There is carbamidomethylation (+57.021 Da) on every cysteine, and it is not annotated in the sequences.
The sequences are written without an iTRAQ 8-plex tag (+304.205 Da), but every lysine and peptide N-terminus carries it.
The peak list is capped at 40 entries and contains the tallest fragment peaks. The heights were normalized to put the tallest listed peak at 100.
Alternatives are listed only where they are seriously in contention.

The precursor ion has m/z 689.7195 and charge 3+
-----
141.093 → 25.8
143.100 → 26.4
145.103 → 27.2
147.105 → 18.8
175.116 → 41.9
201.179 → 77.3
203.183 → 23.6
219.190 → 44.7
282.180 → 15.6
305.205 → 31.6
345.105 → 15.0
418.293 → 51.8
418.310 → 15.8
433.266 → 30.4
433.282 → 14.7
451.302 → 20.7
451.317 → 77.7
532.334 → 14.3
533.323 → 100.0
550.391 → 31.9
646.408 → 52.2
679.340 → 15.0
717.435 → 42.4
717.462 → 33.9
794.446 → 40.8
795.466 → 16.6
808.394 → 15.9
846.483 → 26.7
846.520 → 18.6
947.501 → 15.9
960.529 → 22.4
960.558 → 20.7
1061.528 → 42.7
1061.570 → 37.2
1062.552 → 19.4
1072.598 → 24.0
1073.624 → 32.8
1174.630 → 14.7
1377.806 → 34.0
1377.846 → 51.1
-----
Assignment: IDIAN[+0.9840]DNLVDEVK (prob. 80%) / IDIANDN[+0.9840]LVDEVK (prob. 15%)
The site of the modification is ambiguous.
Precursor neutral mass: 2066.137 Da
Peak identities (top candidate):
451.317	y1
550.391	y2
794.446	y4
418.293	b1
533.323	b2
646.408	b3
717.435	b4
947.501	b6
1061.528	b7
1174.630	b8
345.105	internal-N[+0.9840]DN

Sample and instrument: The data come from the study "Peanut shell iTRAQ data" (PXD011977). Source organism: Arachis hypogaea. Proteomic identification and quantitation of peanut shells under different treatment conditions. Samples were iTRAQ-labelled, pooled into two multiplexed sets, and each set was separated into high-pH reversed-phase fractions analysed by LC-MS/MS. The sample: run type: fraction series; material: shell; extract: high-pH reversed-phase peptide fraction; itraq channels: mixed treatment conditions. Protease for the digest: trypsin. Acquisition was done on TripleTOF 5600.